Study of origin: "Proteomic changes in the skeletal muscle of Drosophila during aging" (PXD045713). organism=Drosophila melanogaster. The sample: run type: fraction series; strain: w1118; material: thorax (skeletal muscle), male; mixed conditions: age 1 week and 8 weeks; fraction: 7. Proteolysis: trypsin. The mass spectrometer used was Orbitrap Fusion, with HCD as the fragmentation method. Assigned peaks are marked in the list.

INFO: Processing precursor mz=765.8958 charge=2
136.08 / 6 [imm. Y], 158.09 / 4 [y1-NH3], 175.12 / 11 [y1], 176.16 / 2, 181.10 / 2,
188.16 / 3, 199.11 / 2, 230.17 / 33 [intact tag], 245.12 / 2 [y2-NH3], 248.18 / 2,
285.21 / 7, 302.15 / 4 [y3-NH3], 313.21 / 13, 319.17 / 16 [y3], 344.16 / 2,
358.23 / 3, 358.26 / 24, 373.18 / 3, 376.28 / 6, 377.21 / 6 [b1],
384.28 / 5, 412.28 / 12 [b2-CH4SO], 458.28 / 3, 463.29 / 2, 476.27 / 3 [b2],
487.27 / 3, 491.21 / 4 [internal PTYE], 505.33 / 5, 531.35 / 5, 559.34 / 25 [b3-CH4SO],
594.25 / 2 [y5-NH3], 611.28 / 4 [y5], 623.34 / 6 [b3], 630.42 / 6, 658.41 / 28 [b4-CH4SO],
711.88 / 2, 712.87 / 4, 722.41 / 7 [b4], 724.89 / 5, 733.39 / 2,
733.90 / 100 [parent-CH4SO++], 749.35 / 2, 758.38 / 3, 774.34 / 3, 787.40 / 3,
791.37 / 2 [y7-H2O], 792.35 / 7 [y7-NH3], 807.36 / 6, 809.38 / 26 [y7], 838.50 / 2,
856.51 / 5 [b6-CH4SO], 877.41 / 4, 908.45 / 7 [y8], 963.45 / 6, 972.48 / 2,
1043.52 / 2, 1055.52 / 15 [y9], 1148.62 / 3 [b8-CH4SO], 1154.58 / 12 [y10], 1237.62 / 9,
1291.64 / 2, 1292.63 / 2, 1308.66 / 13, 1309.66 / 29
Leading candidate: (tmt)-M(ox)VFVPTYEGSR
Estimated confidence: 99%
Not ruled out: none in contention
Molecular formula: C66[13C]4H108N15[15N]O20S; Theoretical neutral mass: 1529.7751 Da; Error: +1.3 ppm; Matched intensity: 64%; Bonds covered: 7 of 10; Neutral mass: 1529.777 Da